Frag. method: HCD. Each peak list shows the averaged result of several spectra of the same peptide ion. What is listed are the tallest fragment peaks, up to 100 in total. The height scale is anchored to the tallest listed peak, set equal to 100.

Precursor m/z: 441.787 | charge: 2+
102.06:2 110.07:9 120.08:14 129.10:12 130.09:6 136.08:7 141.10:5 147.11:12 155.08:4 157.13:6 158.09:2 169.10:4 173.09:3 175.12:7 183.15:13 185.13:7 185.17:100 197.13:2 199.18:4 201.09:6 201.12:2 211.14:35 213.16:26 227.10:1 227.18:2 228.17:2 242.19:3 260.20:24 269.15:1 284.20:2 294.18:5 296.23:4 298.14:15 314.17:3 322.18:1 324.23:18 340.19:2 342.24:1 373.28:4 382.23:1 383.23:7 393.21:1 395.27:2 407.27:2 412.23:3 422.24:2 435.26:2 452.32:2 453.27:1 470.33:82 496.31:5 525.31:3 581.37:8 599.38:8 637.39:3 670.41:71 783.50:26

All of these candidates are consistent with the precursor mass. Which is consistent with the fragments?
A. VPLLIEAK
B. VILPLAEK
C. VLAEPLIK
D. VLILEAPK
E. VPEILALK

C = VLAEPLIK. Matched b and y ion counts: 3 for A, 4 for B, 9 for C, 4 for D and 4 for E.

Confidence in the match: 0.99
Ion assignments: 185.17 = a2, 470.33 = y4, 670.41 = y6, 211.14 = int. PL, 783.50 = y7, 213.16 = b2, 260.20 = y2, 324.23 = int. PLI, 298.14 = int. AEP, 183.15 = int. PL-CO, 129.10 = y1-H2O, 147.11 = y1, 599.38 = y5, 581.37 = y5-H2O, 185.13 = int. LA, 130.09 = y1-NH3, 201.09 = int. AE, 157.13 = int. LA-CO, 373.28 = y3, 199.18 = int. LI-CO, 242.19 = y2-H2O, 314.17 = int. LAE, 173.09 = int. AE-CO, 284.20 = b3, 227.18 = int. LI, 340.19 = int. EPL, 452.32 = y4-H2O, 102.06 = immonium E, 227.10 = int. EP, 453.27 = int. EPLI, 322.18 = int. EPL-H2O